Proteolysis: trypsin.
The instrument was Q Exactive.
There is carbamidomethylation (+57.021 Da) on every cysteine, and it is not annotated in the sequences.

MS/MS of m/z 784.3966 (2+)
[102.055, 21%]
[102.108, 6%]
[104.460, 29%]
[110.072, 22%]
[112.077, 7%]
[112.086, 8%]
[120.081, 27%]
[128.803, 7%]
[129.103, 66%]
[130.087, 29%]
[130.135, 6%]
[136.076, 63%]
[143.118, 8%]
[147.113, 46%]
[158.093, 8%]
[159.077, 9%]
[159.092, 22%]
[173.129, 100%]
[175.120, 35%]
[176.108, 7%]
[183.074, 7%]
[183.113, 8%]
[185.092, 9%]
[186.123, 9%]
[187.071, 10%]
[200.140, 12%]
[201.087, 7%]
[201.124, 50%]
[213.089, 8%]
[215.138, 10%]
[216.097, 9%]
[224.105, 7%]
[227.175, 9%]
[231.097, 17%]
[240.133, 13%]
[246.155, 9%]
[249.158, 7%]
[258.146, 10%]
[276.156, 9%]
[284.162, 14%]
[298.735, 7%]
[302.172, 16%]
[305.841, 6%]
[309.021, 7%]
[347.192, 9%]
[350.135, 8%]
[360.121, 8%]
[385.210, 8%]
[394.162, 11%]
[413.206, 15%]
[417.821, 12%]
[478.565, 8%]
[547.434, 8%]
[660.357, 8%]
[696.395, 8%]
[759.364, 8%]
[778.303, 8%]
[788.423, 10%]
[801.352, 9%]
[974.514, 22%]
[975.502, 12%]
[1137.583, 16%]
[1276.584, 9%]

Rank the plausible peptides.
SLTEYGEKLEAAEK [firm]

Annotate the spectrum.
173.129 a2; 129.103 y1-H2O; 136.076 Y immonium; 201.124 b2; 147.113 y1; 130.087 y1-NH3; 974.514 y9; 102.055 E immonium; 231.097 int(TE); 302.172 b3; 1137.583 y10; 413.206 b4-H2O; 284.162 b3-H2O; 394.162 int(TEY); 215.138 int(LT); 258.146 y2-H2O; 187.071 int(GE); 276.156 y2; 347.192 y3; 159.077 int(GE-CO); 183.113 b2-H2O; 660.357 y6; 213.089 int(TE-H2O); 350.135 int(EYG); 385.210 int(LEAA); 201.087 int(EA)

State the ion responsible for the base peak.
m/z: 173.129 | Ion: a2 | Description: the first 2 residues (SL), charge 1+, minus CO

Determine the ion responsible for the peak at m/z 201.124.
The ion at m/z 201.124 is b2, corresponding to the first 2 residues (SL), charge 1+.